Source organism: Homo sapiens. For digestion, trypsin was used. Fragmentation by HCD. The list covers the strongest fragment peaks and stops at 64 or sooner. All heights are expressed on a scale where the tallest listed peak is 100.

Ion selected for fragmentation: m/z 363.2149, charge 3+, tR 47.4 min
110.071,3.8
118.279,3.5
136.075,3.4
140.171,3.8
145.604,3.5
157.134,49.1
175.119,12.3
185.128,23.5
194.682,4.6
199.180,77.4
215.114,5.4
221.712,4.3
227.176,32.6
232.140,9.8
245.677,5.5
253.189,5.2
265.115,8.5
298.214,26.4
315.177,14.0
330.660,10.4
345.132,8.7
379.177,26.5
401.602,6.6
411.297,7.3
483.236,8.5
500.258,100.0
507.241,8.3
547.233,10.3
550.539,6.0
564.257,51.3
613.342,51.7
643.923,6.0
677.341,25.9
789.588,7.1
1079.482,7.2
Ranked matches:
  ALILLGQM(ox)GR, high
Mods: oxidation on M8; Formula: C47H86N14O13S; Monoisotopic mass: 1086.6220 Da; Cleavages seen: 8 of 9; From protein: Interferon alpha-10 (IFNA10, P01566); Protein's organism: Homo sapiens; Observed mass: 1086.623 Da
Ion assignments: {"y1": 175.12, "y2": 232.14, "y3": 379.18, "y4": 507.24, "y5": 564.26, "y6": 677.34, "b2": 185.13, "b3": 298.21, "b4": 411.30, "y2-NH3": 215.11, "y3-CH4SO": 315.18, "y5-CH4SO": 500.26, "y5-NH3": 547.23, "y6-CH4SO": 613.34, "y6-NH3(2+)": 330.66, "a2": 157.13, "internal LI-CO": 199.18, "internal LI": 227.18}